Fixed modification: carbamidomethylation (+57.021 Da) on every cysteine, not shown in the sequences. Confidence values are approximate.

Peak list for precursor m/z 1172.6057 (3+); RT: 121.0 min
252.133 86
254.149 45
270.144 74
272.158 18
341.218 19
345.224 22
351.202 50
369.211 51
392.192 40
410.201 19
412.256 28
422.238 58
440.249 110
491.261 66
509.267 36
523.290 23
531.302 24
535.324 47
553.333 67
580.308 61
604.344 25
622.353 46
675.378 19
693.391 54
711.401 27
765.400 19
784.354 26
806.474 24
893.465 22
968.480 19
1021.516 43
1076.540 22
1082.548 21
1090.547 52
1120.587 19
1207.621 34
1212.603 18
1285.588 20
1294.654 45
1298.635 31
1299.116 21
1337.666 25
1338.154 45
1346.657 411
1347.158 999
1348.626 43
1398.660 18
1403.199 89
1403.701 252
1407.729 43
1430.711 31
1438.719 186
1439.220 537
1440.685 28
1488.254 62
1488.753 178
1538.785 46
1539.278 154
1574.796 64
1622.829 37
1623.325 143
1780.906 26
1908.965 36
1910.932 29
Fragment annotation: 345.22 (y3 +LGR); 531.30 (y4 +W); 765.40 (y6 +AY); 893.47 (y7 +Q); 1021.52 (y8 +Q); 1120.59 (y9 +V); 1207.62 (y10 +S); 1294.65 (y11 +S); 1407.73 (y12 +L); 1780.91 (y15 +PFE); 1908.97 (y16 +Q); 1090.55 (y18^2 +RD); 1346.66 (y23^2); 1403.20 (y24^2 +L); 1438.72 (y25^2 +A); 1488.25 (y26^2 +V); 1538.79 (y27^2 +T); 1622.83 (y29^2 +PA); 272.16 (b3 +LSA); 369.21 (b4 +P); 440.25 (b5 +A); 711.40 (b8 +TVA); 1337.67 (y23-18^2); 1338.15 (y23-17^2); 254.15 (b3-18); 351.20 (b4-18); 422.24 (b5-18); 523.29 (b6-18); 622.35 (b7-18); 693.39 (b8-18); 806.47 (b9-18); 341.22 (a4); 412.26 (a5); 252.13 (PAT-18 internal); 270.14 (PAT internal); 553.33 (PATVAL internal); 1347.16 (y23^2 M+1); 1403.70 (y24^2 M+1); 1439.22 (y25^2 M+1); 1488.75 (y26^2 M+1); 1539.28 (y27^2 M+1)
Top candidate: LSAPATVALPTAQDRDQPFELSSVQQAYWLGR
Estimated confidence: confident
Other possibilities: none
PTMs: none; Molecular formula: C157H243N43O49; Cleavages seen: 19 of 31; Taxon: Pseudomonas aeruginosa; Measured neutral mass: 3514.795 Da; Residues whose order the peaks leave open: L1-A3, P10-D14, R15-D16, P18-E20, A27-Y28, L30-R32

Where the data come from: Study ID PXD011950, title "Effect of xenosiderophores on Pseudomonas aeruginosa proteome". This sample is of Pseudomonas aeruginosa PAO1 origin. The sample: strain: PAO1; material: cell lysate; medium: iron-starvation medium. Protein digestion was performed with trypsin. The mass spectrometer was Q Exactive.